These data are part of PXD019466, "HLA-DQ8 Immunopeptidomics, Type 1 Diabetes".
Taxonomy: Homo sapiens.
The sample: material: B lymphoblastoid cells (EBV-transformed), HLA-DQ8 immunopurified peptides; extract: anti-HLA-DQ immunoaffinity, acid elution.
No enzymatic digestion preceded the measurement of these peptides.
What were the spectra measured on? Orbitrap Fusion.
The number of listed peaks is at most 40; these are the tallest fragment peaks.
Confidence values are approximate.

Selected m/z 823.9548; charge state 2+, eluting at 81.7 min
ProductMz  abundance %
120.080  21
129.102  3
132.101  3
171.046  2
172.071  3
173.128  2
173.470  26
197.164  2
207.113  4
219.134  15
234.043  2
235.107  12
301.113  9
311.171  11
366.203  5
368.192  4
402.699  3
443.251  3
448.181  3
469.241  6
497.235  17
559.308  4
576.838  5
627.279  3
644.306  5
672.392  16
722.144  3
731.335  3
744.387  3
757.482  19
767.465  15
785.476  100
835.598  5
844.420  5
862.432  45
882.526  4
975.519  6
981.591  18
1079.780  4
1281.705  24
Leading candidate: KTTVELLPVNGEFSL
Est. probability: 0.99
Molecular formula: C75H123N17O24
Mass error: +1.4 ppm
Matched intensity: 84%
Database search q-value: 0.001
Organism: Homo sapiens
Residues whose order the peaks leave open: K1-E5, N10-G11
Fragment annotation: y1 at 132.101, y2 at 219.134, y3 at 366.203, y8 at 862.432, y9 at 975.519, b5 at 559.308, b6 at 672.392, b7 at 785.476, b8 at 882.526, b9 at 981.591, b11^2 at 576.838, b12 at 1281.705, y8-H2O at 844.420, b7-H2O at 767.465, a7 at 757.482, internal NG at 172.071, internal FS-CO at 207.113, internal FS at 235.107, internal NGE at 301.113, internal PVN at 311.171, internal PVNG at 368.192, internal TVEL at 443.251, internal NGEF at 448.181, internal PVNGE at 497.235, internal PVNGEF at 644.306, imm F at 120.080